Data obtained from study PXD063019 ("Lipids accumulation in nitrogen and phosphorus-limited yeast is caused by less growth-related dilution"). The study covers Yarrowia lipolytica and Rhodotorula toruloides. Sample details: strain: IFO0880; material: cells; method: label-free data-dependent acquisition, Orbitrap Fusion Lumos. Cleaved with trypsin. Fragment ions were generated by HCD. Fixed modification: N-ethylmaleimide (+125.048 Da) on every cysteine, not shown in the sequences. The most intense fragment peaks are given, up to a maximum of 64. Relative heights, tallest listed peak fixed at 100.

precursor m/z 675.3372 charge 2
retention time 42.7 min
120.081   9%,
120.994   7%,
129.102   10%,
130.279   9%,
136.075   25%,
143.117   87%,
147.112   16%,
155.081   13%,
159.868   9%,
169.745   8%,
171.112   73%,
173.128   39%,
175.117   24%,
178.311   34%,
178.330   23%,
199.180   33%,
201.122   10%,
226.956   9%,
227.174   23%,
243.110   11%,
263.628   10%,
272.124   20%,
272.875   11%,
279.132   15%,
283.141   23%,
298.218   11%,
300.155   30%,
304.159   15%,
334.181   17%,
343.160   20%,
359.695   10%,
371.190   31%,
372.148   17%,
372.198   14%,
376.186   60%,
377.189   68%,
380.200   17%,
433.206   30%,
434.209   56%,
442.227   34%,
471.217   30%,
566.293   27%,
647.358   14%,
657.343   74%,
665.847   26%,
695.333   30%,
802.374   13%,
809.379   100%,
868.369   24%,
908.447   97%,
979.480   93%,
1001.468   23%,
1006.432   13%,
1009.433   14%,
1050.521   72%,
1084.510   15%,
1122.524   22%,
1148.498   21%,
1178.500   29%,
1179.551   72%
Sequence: AVEAAVNEYVER (confidence 99%)
Theoretical neutral mass: 1348.6623 Da
Error: -1.8 ppm
Intensity explained: 48%
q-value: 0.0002
Species: Rhodotorula toruloides
Precursor neutral mass: 1348.660 Da
Residues the ladder does not order: A1-V2, Y9-V10
Ion assignments:
ion	m/z
y1	175.12
y2	304.16
y4	566.29
y5	695.33
y6	809.38
y7	908.45
y8	979.48
y9	1050.52
y10	1179.55
b2	171.11
b3	300.16
b4	371.19
b5	442.23
a2	143.12
EAA internal	272.12
VNE internal	343.16
immonium Y	136.08